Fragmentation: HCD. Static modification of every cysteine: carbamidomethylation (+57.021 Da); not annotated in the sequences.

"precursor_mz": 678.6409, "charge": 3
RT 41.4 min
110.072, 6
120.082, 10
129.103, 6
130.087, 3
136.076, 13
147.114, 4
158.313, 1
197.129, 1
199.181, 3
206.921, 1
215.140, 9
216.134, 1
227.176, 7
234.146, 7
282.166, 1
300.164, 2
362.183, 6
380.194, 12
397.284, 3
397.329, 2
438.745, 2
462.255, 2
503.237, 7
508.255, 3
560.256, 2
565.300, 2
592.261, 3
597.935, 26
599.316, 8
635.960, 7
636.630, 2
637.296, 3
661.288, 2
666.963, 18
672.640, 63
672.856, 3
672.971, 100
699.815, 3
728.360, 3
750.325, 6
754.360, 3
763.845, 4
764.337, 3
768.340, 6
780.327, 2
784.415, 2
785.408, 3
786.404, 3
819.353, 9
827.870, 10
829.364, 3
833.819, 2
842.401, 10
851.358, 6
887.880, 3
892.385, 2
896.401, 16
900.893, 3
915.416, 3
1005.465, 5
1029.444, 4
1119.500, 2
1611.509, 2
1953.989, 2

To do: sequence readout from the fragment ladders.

The precursor ion (m/z 678.6409, charge 3+) has a neutral mass of 2032.901 Da.

y-ion ladder, read starting at the C-terminus, from H2O plus a proton (19.018):
y1 147.114: +128.096 = K
y2 234.146: +87.032 = S
y4 462.255: +228.109 = possibly D + L/I, or E + V, or M + P (order not shown)
y5 599.316: +137.061 = H
y6 728.360: +129.044 = E
y7 842.401: +114.041 = N
y8 1005.465: +163.064 = Y
y9 1119.500: +114.035 = N
MH+ exceeds the last y ion by 914.41, corresponding to a gap, left open

Series: b; read from: N-terminus; start: a proton (1.007):
b? 380.194: +379.187 = a gap, left open
b? 508.255: +128.061 = Q
b? 637.296: +129.041 = E
b? 768.340: +131.044 = M
b? 915.416: +147.076 = F
b? 1029.444: +114.028 = N

That gives [379.187 Da]QEMFNYNEH[228.109 Da]SK; these steps do not settle the rest.

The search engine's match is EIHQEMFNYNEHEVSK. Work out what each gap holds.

379.187 = EIH (calculated 379.186)
228.109 = EV (calculated 228.111)
Whole peptide: calculated 2032.895 Da, measured 2032.901.

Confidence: 99%
Peaks accounted for: 147.114 is y1, 234.146 is y2, 462.255 is y4, 599.316 is y5, 300.164 is y5++, 728.360 is y6, 842.401 is y7, 1005.465 is y8, 503.237 is y8++, 1119.500 is y9, 560.256 is y9++, 763.845 is y12++, 827.870 is y13++, 896.401 is y14++, 597.935 is y14+++, 380.194 is b3, 508.255 is b4, 637.296 is b5, 768.340 is b6, 915.416 is b7, 1029.444 is b8, 851.358 is b13++, 900.893 is b14++, 129.103 is y1-H2O, 130.087 is y1-NH3, 216.134 is y2-H2O, 819.353 is y13-NH3++, 887.880 is y14-NH3++, 362.183 is b3-H2O, 750.325 is b6-H2O, 892.385 is b14-NH3++, 215.140 is a2, 672.640 is precursor-H2O+++, 672.971 is precursor-NH3+++, 110.072 is imm H, 120.082 is imm F, 136.076 is imm Y